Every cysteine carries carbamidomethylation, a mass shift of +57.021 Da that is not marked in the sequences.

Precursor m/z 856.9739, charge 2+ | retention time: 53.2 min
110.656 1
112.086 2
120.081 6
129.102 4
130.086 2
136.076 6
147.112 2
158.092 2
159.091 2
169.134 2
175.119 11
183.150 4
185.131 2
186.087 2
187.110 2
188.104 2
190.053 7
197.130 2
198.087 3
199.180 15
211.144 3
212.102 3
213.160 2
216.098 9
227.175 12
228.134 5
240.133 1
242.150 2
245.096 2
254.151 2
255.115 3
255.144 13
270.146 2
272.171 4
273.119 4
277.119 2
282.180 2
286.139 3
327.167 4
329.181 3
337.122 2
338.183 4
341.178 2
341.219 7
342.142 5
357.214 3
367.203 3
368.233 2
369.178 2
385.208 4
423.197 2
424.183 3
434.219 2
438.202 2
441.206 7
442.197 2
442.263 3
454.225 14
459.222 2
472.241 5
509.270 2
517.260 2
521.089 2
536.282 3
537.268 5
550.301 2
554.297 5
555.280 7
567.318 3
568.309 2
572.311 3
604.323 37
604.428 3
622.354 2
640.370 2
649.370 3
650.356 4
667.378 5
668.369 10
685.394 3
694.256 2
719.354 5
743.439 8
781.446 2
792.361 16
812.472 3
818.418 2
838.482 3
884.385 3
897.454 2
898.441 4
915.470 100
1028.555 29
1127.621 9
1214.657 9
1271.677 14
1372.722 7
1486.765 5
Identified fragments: 175.119 = y1 +R; 434.219 = y3 +CV; 604.323 = y5 +GL; 719.354 = y6 +D; 818.418 = y7 +V; 915.470 = y8 +P; 1028.555 = y9 +I; 1127.621 = y10 +V; 1214.657 = y11 +S; 1271.677 = y12 +G; 1372.722 = y13 +T; 1486.765 = y14 +N; 227.175 = b2 +IL; 341.219 = b3 +N; 442.263 = b4 +T; 685.394 = b7 +GSV; 158.092 = y1-NH3; 897.454 = y8-H2O; 898.441 = y8-NH3; 568.309 = b6-H2O; 667.378 = b7-H2O; 781.446 = b8-NH3; 199.180 = a2; 169.134 = internal PV-CO; 183.150 = internal IP-CO; 188.104 = internal NT-CO; 197.130 = internal PV; 198.087 = internal NT-H2O; 211.144 = internal IP; 213.160 = internal VI; 216.098 = internal NT; 228.134 = internal LN; 273.119 = internal NTG; 286.139 = internal DGL; 329.181 = internal LNT; 357.214 = internal GSVI; 369.178 = internal PVDG; 385.208 = internal VDGL; 112.086 = Imm-R-NH3
Best match: ILNTGSVIPVDGLCVR
Estimated probability: 0.99
Theoretical neutral mass: 1711.9291 Da; Share of listed intensity explained: 60%; Backbone bonds with an ion: 12 of 15; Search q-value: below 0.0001; Order not fixed by the main ion series: G12-L13, C14-V15

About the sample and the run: The sample was digested using trypsin. Acquired on Q Exactive with HCD.